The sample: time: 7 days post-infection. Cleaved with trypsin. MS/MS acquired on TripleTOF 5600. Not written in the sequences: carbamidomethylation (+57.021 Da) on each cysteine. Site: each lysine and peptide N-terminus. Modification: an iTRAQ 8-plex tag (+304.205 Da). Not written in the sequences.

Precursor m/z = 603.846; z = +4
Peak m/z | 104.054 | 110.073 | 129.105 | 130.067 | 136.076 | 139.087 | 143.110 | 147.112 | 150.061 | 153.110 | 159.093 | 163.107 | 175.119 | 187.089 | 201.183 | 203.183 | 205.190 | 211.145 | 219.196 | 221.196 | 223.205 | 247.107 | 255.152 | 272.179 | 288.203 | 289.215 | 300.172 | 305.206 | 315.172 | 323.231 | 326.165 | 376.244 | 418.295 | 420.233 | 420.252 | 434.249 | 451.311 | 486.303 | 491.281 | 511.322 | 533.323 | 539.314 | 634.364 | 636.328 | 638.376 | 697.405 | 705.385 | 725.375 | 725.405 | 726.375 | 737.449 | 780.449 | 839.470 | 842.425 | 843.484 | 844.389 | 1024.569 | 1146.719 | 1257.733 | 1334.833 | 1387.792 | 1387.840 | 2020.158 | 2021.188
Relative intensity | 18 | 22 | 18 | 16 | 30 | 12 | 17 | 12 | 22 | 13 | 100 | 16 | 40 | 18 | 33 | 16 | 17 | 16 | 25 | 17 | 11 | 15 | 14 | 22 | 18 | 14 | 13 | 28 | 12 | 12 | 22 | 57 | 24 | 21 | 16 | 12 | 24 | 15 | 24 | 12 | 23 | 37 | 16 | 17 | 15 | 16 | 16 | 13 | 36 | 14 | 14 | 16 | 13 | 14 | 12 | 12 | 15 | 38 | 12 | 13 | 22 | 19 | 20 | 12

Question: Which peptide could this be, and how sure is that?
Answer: AYWIWLEPMKPITR
Posterior probability: 99%

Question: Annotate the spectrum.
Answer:
* 175.12 = y1
* 486.30 = y4
* 1146.72 = y7
* 638.38 = y8^2+
* 376.24 = b1
* 539.31 = b2
* 725.41 = b3
* 1024.57 = b5
* 1257.73 = y8-18
* 511.32 = a2
* 697.41 = a3
* 104.05 = M immonium
* 136.08 = Y immonium
* 159.09 = W immonium

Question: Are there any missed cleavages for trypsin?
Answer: The peptide contains none.

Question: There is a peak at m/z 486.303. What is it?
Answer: Ion: y4. m/z: 486.303. Corresponds to the last 4 residues (PITR), charge 1+.